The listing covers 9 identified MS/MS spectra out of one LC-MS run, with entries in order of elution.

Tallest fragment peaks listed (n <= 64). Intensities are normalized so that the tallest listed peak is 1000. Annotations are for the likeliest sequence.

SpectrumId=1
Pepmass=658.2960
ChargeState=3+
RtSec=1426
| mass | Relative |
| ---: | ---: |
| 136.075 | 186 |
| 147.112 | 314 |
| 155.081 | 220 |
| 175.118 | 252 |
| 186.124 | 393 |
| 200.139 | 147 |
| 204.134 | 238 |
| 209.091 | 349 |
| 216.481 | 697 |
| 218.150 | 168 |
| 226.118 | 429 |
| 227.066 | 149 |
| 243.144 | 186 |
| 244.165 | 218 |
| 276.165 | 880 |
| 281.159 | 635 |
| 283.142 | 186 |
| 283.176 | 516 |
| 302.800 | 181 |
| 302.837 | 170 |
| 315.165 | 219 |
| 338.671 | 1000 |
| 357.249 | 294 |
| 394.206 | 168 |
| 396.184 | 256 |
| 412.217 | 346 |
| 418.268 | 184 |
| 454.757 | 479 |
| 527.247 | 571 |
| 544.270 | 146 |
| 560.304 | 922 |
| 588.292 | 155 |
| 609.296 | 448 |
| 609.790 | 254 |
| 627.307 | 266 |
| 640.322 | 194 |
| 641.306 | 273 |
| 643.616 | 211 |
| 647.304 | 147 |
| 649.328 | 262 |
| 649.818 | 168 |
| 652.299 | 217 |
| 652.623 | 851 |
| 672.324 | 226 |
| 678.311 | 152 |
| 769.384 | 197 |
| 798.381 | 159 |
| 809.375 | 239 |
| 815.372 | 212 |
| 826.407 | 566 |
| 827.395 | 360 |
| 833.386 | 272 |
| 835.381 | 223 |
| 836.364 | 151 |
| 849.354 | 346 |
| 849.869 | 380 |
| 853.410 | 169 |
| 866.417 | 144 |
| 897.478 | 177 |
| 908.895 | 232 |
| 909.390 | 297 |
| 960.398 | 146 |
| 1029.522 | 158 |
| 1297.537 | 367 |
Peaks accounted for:
| m/z | ion |
|---|---|
| 175.118 | y1 |
| 276.165 | y2 |
| 281.159 | y4²⁺ |
| 338.671 | y5²⁺ |
| 396.184 | y6²⁺ |
| 908.895 | y16²⁺ |
| 588.292 | b5 |
| 833.386 | b8 |
| 1297.537 | b12 |
| 849.354 | b15²⁺ |
| 960.398 | y8-NH3 |
| 815.372 | b8-H2O |
| 652.623 | precursor-NH3³⁺ |
| 136.075 | imm(Y) |
| 909.390 | y16²⁺+i |
Ranking:
1) RGPNYTSGYGEDDRETR [secure, 99%]
Mods: none | Chemical formula: C80H121N27O32 | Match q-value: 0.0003 | Organism: Mus musculus

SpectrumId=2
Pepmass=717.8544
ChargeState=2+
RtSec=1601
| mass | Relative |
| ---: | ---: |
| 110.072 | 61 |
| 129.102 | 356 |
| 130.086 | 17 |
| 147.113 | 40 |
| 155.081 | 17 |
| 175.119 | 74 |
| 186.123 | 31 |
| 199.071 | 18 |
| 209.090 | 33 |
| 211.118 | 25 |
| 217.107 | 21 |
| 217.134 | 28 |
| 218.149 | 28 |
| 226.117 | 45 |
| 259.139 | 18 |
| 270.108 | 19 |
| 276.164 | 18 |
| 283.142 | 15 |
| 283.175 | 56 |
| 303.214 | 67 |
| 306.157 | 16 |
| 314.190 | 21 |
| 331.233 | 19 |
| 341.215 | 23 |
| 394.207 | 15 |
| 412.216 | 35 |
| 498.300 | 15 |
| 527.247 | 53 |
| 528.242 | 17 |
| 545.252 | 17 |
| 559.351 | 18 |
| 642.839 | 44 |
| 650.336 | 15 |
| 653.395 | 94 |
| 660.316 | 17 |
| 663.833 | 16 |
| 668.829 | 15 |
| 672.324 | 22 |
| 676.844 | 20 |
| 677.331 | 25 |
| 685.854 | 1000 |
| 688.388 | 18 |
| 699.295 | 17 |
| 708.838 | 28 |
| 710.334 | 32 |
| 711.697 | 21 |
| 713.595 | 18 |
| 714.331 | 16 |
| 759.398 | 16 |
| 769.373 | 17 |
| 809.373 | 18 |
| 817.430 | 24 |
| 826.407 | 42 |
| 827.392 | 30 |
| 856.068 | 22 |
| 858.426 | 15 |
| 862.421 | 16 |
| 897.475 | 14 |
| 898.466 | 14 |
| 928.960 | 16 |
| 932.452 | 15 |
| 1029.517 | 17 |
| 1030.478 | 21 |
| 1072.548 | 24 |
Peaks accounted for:
| m/z | ion |
|---|---|
| 175.119 | y1 |
| 276.164 | y2 |
| 559.351 | y5 |
| 688.388 | y6 |
| 817.430 | y7 |
| 259.139 | y2-NH3 |
| 1029.517 | y9-CH4SO |
| 211.118 | b2-NH3 |
| 314.190 | a3 |
| 708.838 | precursor-H2O²⁺ |
Ranking:
1) ARNM[Oxidation]EEEVAITR [probable, 90%]
Mods: oxidation on M4 | Chemical formula: C57H99N19O22S | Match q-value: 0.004 | Organism: Mus musculus

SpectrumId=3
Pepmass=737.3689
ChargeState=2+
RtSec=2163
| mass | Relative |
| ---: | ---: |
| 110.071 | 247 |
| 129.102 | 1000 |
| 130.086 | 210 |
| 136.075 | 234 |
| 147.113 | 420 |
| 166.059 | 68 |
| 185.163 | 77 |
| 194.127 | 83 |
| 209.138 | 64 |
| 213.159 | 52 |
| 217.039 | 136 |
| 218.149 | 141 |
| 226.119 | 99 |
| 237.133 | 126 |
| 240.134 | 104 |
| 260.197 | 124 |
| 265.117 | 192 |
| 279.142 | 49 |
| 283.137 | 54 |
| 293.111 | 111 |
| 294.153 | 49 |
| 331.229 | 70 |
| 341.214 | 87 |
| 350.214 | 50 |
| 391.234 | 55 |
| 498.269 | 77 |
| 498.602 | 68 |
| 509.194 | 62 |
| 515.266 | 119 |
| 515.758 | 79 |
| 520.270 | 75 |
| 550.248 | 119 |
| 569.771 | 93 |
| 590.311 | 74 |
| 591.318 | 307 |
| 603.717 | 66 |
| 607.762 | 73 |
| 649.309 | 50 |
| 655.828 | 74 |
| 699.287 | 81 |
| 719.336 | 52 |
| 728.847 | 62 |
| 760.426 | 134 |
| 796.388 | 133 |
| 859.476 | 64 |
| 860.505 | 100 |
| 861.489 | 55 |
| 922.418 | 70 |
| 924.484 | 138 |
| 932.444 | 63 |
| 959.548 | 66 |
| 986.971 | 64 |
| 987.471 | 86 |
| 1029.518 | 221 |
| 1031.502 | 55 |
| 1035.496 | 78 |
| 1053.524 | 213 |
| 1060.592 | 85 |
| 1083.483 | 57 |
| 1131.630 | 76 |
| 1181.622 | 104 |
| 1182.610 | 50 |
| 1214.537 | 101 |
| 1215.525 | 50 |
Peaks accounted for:
| m/z | ion |
|---|---|
| 147.113 | y1 |
| 260.197 | y2 |
| 391.234 | y3 |
| 520.270 | y4 |
| 796.388 | y6 |
| 924.484 | y7 |
| 1053.524 | y8 |
| 1181.622 | y9 |
| 591.318 | y9²⁺ |
| 655.828 | y10²⁺ |
| 293.111 | b2 |
| 550.248 | b4 |
| 1083.483 | b8 |
| 1214.537 | b9 |
| 607.762 | b9²⁺ |
| 129.102 | y1-H2O |
| 130.086 | y1-NH3 |
| 265.117 | a2 |
| 728.847 | precursor-NH3²⁺ |
| 136.075 | imm(Y) |
Ranking:
1) YEKEKFEEMIK [secure, 99%]
Mods: none | Chemical formula: C67H104N14O21S | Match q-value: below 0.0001 | Organism: Mus musculus

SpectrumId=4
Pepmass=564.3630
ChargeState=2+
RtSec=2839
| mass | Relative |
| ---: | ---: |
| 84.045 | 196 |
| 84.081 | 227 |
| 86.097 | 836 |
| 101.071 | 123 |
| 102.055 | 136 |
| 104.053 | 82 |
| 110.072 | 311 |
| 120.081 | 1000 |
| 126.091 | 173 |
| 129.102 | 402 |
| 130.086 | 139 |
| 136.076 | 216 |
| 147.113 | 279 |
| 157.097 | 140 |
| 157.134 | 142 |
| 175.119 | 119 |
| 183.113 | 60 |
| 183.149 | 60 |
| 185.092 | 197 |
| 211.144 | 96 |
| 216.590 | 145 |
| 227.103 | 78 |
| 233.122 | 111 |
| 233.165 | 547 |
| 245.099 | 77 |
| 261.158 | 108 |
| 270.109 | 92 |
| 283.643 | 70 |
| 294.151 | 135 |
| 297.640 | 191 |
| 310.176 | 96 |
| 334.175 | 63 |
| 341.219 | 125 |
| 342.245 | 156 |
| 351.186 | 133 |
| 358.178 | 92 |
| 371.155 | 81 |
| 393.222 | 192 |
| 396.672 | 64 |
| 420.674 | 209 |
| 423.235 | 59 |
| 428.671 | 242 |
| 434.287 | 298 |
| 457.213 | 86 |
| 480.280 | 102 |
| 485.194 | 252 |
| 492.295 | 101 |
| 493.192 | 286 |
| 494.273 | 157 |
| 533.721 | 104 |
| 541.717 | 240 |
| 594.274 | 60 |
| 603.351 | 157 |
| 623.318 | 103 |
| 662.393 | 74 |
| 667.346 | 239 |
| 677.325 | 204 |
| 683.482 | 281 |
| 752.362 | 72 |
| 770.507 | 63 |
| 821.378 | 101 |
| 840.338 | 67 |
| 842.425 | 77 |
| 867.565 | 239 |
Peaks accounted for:
| m/z | ion |
|---|---|
| 147.113 | y1 |
| 683.482 | y6 |
| 342.245 | y6²⁺ |
| 770.507 | y7 |
| 867.565 | y8 |
| 434.287 | y8²⁺ |
| 261.158 | b2 |
| 129.102 | y1-H2O |
| 130.086 | y1-NH3 |
| 233.165 | a2 |
| 480.280 | internal PSPVV |
| 84.081 | imm(K-NH3) |
| 86.097 | imm(L/I) |
| 120.081 | imm(F) |
Ranking:
1) FLPSPVVIKK [probable, 90%]
Mods: none | Chemical formula: C56H94N12O12 | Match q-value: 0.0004
Probable co-eluting peptide: RGHNEMDEPM[Oxidation]FTQPLM[Oxidation]YK, charge 4, m/z 564.75; its peaks: y2 310.176, b3 351.186, y3 457.213, b5 594.274, y5 667.346, b7 840.338

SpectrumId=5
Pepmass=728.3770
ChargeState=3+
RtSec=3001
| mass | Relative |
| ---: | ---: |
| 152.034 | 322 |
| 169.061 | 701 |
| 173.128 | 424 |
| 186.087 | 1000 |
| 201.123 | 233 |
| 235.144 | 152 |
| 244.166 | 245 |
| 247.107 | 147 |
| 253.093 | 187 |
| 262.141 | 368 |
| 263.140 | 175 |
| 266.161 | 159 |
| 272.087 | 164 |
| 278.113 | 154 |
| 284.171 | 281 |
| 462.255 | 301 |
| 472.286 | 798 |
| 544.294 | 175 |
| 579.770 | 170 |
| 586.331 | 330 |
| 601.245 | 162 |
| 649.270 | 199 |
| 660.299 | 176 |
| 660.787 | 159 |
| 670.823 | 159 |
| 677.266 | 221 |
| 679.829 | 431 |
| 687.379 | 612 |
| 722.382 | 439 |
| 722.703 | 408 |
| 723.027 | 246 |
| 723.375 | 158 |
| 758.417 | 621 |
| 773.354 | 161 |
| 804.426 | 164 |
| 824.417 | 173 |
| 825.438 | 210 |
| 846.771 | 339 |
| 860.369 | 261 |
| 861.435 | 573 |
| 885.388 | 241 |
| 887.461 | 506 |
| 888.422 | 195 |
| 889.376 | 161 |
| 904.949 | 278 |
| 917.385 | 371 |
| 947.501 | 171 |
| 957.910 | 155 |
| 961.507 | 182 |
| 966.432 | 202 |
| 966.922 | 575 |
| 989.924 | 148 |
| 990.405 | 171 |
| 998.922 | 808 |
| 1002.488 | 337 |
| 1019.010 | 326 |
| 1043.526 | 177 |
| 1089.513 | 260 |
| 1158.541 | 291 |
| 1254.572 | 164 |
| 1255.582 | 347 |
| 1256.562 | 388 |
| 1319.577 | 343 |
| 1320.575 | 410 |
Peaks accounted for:
| m/z | ion |
|---|---|
| 262.141 | y2 |
| 462.255 | y4 |
| 722.382 | b13²⁺ |
| 861.435 | b15²⁺ |
| 904.949 | b16²⁺ |
| 961.507 | b17²⁺ |
| 1019.010 | b18²⁺ |
| 284.171 | b5-NH3²⁺ |
| 722.703 | precursor-NH3³⁺ |
Ranking:
1) QRTVVTVREGMSVYDSLDK [probable, 90%]
Mods: none | Chemical formula: C92H155N27O32S | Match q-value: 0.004 | Organism: Mus musculus

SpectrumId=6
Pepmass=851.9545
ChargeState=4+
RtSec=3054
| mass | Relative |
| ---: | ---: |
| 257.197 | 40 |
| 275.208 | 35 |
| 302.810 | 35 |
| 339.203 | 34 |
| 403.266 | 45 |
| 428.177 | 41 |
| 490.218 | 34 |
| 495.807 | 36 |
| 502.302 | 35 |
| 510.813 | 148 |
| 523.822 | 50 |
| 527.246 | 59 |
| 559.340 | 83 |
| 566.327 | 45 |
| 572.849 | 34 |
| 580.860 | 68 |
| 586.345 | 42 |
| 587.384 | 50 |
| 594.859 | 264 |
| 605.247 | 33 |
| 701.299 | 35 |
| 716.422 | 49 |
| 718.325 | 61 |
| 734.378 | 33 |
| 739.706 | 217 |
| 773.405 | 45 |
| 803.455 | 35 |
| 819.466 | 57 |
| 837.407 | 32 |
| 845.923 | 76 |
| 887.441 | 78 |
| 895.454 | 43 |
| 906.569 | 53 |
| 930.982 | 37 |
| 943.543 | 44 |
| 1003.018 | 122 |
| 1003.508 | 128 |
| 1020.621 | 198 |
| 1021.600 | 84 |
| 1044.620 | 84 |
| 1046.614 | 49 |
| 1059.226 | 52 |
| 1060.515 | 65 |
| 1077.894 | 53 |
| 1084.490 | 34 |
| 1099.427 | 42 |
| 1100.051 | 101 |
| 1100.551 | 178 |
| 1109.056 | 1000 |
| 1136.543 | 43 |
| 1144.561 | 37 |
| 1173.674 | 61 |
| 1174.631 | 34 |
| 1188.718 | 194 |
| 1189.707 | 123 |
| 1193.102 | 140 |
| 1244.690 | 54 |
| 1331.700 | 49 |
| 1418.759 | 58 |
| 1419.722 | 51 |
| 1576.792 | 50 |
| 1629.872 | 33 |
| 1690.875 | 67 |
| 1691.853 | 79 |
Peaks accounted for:
| m/z | ion |
|---|---|
| 275.208 | y2 |
| 403.266 | y3 |
| 587.384 | y5 |
| 716.422 | y6 |
| 943.543 | y8 |
| 1044.620 | y9 |
| 1244.690 | y11 |
| 1331.700 | y12 |
| 1418.759 | y13 |
| 1576.792 | y15 |
| 1690.875 | y16 |
| 845.923 | y16²⁺ |
| 895.454 | y17²⁺ |
| 930.982 | y18²⁺ |
| 1003.018 | y20²⁺ |
| 1060.515 | y21²⁺ |
| 1109.056 | y22²⁺ |
| 739.706 | y22³⁺ |
| 1144.561 | y23²⁺ |
| 1193.102 | y24²⁺ |
| 257.197 | b2 |
| 906.569 | b8 |
| 1020.621 | b9 |
| 510.813 | b9²⁺ |
| 559.340 | b10²⁺ |
| 1188.718 | b11 |
| 594.859 | b11²⁺ |
| 1629.872 | b32²⁺ |
| 837.407 | y16-NH3²⁺ |
| 1100.051 | y22-H2O²⁺ |
| 1100.551 | y22-NH3²⁺ |
| 502.302 | b9-NH3²⁺ |
| 586.345 | b11-NH3²⁺ |
| 339.203 | internal PIQ |
| 428.177 | internal PDGSA |
| 527.246 | internal PDGSAV |
| 566.327 | internal PIQLN |
Ranking:
1) KKPTPIQLNPAPDGSAVNGTSSAETNLEALQKK [secure, 99%]
Mods: none | Chemical formula: C146H246N42O51 | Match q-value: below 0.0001 | Organism: Mus musculus

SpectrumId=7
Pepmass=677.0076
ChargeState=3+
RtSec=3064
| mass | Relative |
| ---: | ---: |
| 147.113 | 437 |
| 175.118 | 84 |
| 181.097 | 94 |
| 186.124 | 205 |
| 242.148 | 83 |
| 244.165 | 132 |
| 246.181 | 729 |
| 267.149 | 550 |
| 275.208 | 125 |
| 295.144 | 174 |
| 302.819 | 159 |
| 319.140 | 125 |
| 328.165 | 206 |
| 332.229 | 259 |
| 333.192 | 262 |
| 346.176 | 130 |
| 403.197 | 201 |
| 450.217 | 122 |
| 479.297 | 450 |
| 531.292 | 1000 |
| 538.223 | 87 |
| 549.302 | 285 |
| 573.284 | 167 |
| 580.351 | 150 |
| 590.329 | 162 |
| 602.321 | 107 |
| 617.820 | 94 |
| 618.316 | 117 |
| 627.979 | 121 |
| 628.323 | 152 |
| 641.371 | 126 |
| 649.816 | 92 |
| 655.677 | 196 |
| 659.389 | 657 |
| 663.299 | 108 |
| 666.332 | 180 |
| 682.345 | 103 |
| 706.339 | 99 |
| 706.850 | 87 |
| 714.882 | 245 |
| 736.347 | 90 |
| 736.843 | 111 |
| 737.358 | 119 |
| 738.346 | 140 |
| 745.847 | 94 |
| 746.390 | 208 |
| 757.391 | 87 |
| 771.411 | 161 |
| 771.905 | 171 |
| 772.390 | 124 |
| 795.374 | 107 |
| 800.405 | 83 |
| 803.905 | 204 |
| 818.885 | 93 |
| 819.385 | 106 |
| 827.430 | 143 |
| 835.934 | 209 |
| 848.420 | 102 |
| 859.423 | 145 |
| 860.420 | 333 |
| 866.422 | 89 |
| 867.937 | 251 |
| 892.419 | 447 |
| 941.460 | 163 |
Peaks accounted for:
| m/z | ion |
|---|---|
| 147.113 | y1 |
| 246.181 | y2 |
| 618.316 | y5 |
| 617.820 | y10²⁺ |
| 682.345 | y11²⁺ |
| 746.390 | y12²⁺ |
| 803.905 | y13²⁺ |
| 867.937 | y14²⁺ |
| 941.460 | y15²⁺ |
| 627.979 | y15³⁺ |
| 295.144 | b2 |
| 538.223 | b4 |
| 666.332 | b5 |
| 795.374 | b6 |
| 649.816 | b10²⁺ |
| 892.419 | b14²⁺ |
| 860.420 | y7-H2O |
| 771.905 | y13-CH4SO²⁺ |
| 835.934 | y14-CH4SO²⁺ |
| 859.423 | y14-NH3²⁺ |
| 267.149 | a2 |
| 655.677 | precursor-CH4SO³⁺ |
Ranking:
1) FFQDKELRSM[Oxidation]IEQDVK [secure, 99%]
Mods: oxidation on M10 | Chemical formula: C89H141N23O29S | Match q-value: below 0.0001

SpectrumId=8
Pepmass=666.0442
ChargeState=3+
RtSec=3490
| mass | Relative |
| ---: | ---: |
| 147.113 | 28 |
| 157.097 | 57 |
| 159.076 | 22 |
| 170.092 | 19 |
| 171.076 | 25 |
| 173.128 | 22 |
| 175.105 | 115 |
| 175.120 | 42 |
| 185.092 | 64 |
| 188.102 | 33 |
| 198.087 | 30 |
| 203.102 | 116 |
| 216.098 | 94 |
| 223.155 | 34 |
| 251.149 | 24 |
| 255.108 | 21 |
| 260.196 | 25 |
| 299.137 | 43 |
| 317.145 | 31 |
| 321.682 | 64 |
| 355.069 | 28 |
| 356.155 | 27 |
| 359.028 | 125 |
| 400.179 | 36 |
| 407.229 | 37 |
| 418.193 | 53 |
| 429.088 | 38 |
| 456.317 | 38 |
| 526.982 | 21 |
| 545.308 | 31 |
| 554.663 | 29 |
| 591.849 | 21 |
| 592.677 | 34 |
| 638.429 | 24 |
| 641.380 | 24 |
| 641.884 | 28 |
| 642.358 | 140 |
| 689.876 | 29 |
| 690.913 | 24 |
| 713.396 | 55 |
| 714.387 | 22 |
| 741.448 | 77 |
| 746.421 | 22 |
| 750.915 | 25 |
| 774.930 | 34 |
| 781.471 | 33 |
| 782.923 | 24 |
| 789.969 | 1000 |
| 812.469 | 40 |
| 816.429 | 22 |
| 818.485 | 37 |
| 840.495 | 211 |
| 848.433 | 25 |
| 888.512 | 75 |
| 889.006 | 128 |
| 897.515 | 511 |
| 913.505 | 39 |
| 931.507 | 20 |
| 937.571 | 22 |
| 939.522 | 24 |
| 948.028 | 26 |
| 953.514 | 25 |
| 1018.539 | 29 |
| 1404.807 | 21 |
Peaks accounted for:
| m/z | ion |
|---|---|
| 175.120 | y1 |
| 545.308 | y5 |
| 642.358 | y6 |
| 321.682 | y6²⁺ |
| 713.396 | y7 |
| 812.469 | y8 |
| 913.505 | y9 |
| 591.849 | y11²⁺ |
| 641.380 | y12²⁺ |
| 690.913 | y13²⁺ |
| 741.448 | y14²⁺ |
| 789.969 | y15²⁺ |
| 840.495 | y16²⁺ |
| 897.515 | y17²⁺ |
| 948.028 | y18²⁺ |
| 203.102 | b2 |
| 317.145 | b3 |
| 418.193 | b4 |
| 781.471 | y15-NH3²⁺ |
| 888.512 | y17-H2O²⁺ |
| 889.006 | y17-NH3²⁺ |
| 939.522 | y18-NH3²⁺ |
| 185.092 | b2-H2O |
| 299.137 | b3-H2O |
| 400.179 | b4-H2O |
| 953.514 | b9-NH3 |
| 746.421 | b15-NH3²⁺ |
| 175.105 | a2 |
| 188.102 | internal TN-CO |
| 198.087 | internal TN-H2O |
| 216.098 | internal TN |
| 641.884 | y12²⁺+i |
Ranking:
1) TTNTPTVVRITVAPGALER [secure, 99%]
Mods: none | Chemical formula: C86H150N26O28 | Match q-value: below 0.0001 | Organism: Mus musculus

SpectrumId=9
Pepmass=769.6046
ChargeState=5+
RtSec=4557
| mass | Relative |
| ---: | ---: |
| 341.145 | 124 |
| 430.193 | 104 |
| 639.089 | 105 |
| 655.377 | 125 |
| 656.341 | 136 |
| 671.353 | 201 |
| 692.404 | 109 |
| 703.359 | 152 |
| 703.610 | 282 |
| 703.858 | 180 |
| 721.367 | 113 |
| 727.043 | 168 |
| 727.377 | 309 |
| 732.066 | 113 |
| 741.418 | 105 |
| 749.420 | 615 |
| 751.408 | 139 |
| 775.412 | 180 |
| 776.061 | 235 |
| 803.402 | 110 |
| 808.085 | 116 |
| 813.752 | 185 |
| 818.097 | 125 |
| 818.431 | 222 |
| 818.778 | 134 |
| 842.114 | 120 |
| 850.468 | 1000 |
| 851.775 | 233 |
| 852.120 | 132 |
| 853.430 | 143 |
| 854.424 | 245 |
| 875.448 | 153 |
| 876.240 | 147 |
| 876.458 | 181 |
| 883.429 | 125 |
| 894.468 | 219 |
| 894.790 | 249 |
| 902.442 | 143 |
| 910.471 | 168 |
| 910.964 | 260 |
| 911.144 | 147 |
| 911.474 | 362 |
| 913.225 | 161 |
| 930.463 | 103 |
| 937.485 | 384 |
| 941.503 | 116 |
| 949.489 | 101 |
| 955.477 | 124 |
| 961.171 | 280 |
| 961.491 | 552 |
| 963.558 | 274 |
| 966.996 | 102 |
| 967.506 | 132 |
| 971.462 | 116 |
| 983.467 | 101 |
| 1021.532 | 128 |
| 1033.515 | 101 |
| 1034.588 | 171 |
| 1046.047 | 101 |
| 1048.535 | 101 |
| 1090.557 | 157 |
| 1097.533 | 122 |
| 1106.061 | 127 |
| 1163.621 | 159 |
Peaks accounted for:
| m/z | ion |
|---|---|
| 692.404 | y6 |
| 749.420 | y7 |
| 850.468 | y8 |
| 963.558 | y9 |
| 1034.588 | y10 |
| 1163.621 | y11 |
| 430.193 | b5 |
| 1021.532 | b19²⁺ |
| 727.043 | b20³⁺ |
| 776.061 | b21³⁺ |
| 813.752 | b22³⁺ |
| 894.468 | b24³⁺ |
| 937.485 | b25³⁺ |
| 961.171 | b26³⁺ |
| 751.408 | y14-NH3²⁺ |
| 341.145 | b4-H2O |
| 727.377 | b20³⁺+i |
Ranking:
1) DGSVAIASKPREVREFNGQHFILEEAITGDFALVK [probable, 90%]
Mods: none | Chemical formula: C172H271N47O53 | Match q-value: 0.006 | Organism: Mus musculus

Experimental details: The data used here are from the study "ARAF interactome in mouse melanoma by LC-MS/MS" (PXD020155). organism=Mus musculus. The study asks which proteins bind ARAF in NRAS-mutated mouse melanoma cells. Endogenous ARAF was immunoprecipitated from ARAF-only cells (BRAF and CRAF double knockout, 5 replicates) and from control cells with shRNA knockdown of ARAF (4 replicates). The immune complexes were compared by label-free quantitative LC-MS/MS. Conditions of this sample: strain: NRAS-mutated mouse melanoma cells; material: cultured melanoma cells; medium: HAM F-12 with 10% fetal bovine serum; extract: anti-ARAF immunoprecipitation, on-bead tryptic digest. Peptides were produced with trypsin as the protease. The measurements used Q Exactive HF-X as the mass spectrometer and HCD for fragmentation.